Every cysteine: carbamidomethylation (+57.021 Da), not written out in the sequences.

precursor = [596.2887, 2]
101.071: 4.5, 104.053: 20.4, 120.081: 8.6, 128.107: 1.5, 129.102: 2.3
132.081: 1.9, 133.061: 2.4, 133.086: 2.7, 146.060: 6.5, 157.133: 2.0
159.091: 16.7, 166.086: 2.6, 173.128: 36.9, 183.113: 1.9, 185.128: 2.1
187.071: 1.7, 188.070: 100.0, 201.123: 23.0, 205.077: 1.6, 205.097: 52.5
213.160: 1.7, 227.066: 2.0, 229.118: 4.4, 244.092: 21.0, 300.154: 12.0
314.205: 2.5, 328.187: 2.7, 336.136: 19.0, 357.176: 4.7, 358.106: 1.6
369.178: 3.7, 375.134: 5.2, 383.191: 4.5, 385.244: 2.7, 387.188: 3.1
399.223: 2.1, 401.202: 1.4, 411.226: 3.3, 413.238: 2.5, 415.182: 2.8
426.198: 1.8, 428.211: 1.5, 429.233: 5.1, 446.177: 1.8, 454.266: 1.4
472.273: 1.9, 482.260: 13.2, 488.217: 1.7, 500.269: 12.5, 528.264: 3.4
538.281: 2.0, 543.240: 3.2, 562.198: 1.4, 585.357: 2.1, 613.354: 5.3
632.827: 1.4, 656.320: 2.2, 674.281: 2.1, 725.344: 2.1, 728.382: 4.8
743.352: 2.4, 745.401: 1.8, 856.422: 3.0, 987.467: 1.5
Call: TVLDAIDQMW (confidence 0.99)
Theoretical neutral mass: 1190.5642 Da | Error: -1.1 ppm | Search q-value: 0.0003 | Residues whose order the peaks leave open: T1-V2
Peak labels: 205.097 (y1); 336.136 (y2); 201.123 (b2); 314.205 (b3); 429.233 (b4); 500.269 (b5); 613.354 (b6); 728.382 (b7); 987.467 (b9); 562.198 (y4-17); 183.113 (b2-18); 411.226 (b4-18); 482.260 (b5-18); 173.128 (a2); 472.273 (a5); 585.357 (a6); 157.133 (AI-28 internal); 185.128 (AI internal); 187.071 (DA internal); 213.160 (VL internal); 229.118 (LD internal); 244.092 (DQ internal); 300.154 (LDA internal); 328.187 (VLD internal); 357.176 (IDQ internal); 375.134 (DQM internal); 399.223 (VLDA internal); 413.238 (LDAI internal); 415.182 (DAID internal); 428.211 (AIDQ internal); 488.217 (IDQM internal); 101.071 (immonium Q); 104.053 (immonium M); 159.091 (immonium W)

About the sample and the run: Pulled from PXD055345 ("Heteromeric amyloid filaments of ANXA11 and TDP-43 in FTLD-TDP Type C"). Sample: Homo sapiens. The sample: material: prefrontal cortex, sarkosyl-insoluble filament extract; clinical group: FTLD-TDP type C; extract: sarkosyl-insoluble, chymotrypsin digest; fraction: 4. Protease for the digest: chymotrypsin. Mass spectrometer Q Exactive Plus, fragmentation HCD.